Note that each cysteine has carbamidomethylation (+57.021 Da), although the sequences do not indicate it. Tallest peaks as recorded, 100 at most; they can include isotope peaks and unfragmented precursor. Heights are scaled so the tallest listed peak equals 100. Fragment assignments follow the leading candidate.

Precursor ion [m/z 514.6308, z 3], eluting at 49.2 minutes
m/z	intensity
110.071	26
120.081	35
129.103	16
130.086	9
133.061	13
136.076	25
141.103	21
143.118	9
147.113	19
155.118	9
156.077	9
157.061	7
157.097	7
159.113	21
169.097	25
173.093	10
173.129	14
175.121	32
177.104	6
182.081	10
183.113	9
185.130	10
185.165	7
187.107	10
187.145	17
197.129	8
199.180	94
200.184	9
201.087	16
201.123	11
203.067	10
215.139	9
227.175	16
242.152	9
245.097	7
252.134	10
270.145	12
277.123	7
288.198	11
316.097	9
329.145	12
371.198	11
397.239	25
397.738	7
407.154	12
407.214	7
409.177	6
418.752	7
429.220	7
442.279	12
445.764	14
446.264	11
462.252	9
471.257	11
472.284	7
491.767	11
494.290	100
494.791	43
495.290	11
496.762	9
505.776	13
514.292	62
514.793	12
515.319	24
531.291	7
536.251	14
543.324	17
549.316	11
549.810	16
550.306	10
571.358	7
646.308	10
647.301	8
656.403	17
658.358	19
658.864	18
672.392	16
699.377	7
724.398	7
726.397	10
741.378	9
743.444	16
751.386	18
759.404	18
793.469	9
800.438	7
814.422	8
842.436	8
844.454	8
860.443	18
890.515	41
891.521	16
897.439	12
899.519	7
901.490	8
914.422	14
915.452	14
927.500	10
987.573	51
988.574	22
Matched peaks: 494.290 y9^2, 199.180 a2, 987.573 y9, 494.791 y9^2 iso1, 890.515 y8, 175.121 y1, 110.071 imm H, 397.239 y7^2, 988.574 y9 iso1, 658.358 y12^2, 658.864 y12^2 iso1, 656.403 y6, 543.324 y5, 549.810 y10-NH3^2, 227.175 b2, 891.521 y8 iso1, 445.764 y8^2, 442.279 y4, 329.145 int(AEQ), 446.264 y8^2 iso1, 549.316 y10-H2O^2, 495.290 y9^2 iso2, 288.198 y2, 491.767 b9-NH3^2, 550.306 y10-NH3^2 iso1, 200.184 a2 iso1, 793.469 y7, 397.738 y7^2 iso1
Peptide call: LIAEQPPHLTPGIR (prob. 0.99)
Chemical formula: C70H116N20O19; Calculated mass: 1540.8726 Da; Error: -1.3 ppm; Organism: Homo sapiens; Observed mass: 1540.871 Da

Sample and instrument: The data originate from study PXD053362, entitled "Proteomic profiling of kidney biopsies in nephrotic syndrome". The analysed material came from Homo sapiens. Kidney biopsies from children and adults with idiopathic nephrotic syndrome, classified as minimal change disease or focal segmental glomerulosclerosis across three age groups, were laser-microdissected into glomeruli and tubulointerstitium and analysed by label-free proteomics. The aim was to find proteomic patterns related to histological pattern and age. Sample details: material: laser-microdissected kidney biopsy tissue (FFPE); clinical group: idiopathic nephrotic syndrome. Proteins were proteolysed with trypsin. Fragmentation was carried out by HCD, with Orbitrap Exploris 480 as the instrument.